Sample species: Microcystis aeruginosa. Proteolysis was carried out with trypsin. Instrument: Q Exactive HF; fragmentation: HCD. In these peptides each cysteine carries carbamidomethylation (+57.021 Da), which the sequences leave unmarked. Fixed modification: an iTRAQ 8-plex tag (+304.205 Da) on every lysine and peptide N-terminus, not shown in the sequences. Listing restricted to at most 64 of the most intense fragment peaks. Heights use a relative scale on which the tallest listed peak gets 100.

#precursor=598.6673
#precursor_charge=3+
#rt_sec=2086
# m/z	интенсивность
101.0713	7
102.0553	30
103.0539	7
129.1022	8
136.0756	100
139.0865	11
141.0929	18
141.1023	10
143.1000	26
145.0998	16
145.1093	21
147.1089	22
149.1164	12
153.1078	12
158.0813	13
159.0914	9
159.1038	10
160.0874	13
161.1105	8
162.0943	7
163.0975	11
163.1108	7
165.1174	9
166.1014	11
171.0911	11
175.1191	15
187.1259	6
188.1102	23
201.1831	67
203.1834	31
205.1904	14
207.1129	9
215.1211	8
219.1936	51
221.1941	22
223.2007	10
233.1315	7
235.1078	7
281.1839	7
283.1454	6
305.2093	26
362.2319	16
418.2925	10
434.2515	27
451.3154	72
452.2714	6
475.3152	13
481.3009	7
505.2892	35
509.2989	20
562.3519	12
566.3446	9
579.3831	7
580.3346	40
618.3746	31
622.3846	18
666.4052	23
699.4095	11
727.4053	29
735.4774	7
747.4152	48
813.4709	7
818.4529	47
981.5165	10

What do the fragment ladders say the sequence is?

The neutral mass calculated from the precursor m/z 598.6673 and charge 3+ is 1792.980 Da.

y ions in order from the C-terminus, measured from water plus a proton (19.018):
y1 451.3154: +432.2976 = K(+304.21)
y3 666.4052: +215.0898 = a gap, perhaps N + T, or Q + S
y4 813.4709: +147.0657 = F
Interval from the last y ion to the full peptide (MH+): 980.52 = residues not identified by this step

Beginning at a proton (1.007), read the b ions from the N-terminus:
b1 434.2515: +433.2442 = E with the terminal +304.21
b2 505.2892: +71.0377 = A
b3 618.3746: +113.0854 = L/I
b4 747.4152: +129.0406 = E
b5 818.4529: +71.0377 = A
b6 981.5165: +163.0636 = Y

Sequence with mass gaps: EALEAYF[215.0898 Da]K. L stands for leucine or isoleucine, which have the same mass.

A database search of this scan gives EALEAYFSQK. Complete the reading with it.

The gap of 215.0898 is SQ, calculated 215.091.
The peptide's calculated mass is 1792.982 Da.

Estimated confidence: very high, 99%
Peak assignments:
101.0713,imm. Q
102.0553,imm. E
136.0756,imm. Y
305.2093,intact tag
434.2515,b1
451.3154,y1
505.2892,b2
562.3519,y2-17
618.3746,b3
666.4052,y3
747.4152,b4
813.4709,y4
818.4529,b5
981.5165,b6